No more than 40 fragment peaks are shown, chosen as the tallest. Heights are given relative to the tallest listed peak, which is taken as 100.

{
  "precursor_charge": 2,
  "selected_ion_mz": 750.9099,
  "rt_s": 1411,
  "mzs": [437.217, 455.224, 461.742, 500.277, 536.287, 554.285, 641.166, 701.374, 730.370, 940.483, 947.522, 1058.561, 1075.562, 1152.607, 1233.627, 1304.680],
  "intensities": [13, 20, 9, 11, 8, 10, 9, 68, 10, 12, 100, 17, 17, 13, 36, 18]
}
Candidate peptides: {"VPAGTQPSTTLVMAK": "99%"}
Modifications: none
Molecular formula: C65H113N17O21S
Mass error: +2.3 ppm
Share of listed intensity explained: 81%
Backbone bonds with an ion: 7 of 14
Precursor neutral mass: 1499.805 Da
Residues whose order the peaks leave open: G4-T5, P7-T10, L11-V12, M13-K15
Ion assignments: y9 947.522, y14²⁺ 701.374, y12 1233.627, y13 1304.680, y10 1075.562, y10-NH3 1058.561, b12 1152.607, b10 940.483, b6 554.285, b6-H2O 536.287

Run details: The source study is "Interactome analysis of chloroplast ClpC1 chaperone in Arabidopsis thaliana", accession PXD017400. This one is from Arabidopsis thaliana. Recorded for this sample: material: rosette leaf, StrepTactin affinity eluate. Digest: trypsin. Tandem mass spectra were obtained on Q Exactive.